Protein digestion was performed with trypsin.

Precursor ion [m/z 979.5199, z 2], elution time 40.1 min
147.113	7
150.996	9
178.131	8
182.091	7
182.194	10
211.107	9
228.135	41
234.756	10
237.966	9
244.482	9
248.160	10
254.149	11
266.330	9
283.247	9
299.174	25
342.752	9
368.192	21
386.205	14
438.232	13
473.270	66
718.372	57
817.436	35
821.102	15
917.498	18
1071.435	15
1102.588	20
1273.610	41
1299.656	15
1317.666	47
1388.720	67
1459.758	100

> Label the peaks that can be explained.
147.113 (y1), 248.160 (y2), 473.270 (y4), 718.372 (y7), 817.436 (y8), 1102.588 (y10), 1317.666 (y12), 1388.720 (y13), 1459.758 (y14), 228.135 (b2), 299.174 (b3), 386.205 (b4), 1299.656 (y12-H2O), 211.107 (b2-NH3), 368.192 (b4-H2O)

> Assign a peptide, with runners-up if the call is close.
VQASIAANTWVVSGTPQTK
Est. probability: 99%

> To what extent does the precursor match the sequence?
The error is -0.8 ppm relative to the theoretical m/z of 979.5207.

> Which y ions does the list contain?
y1, y2, y4, y7, y8, y10, y12, y13 and y14.

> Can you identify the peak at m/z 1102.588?
The ion observed at m/z 1102.588 is y10. It represents the last 10 residues (WVVSGTPQTK), charge 1+.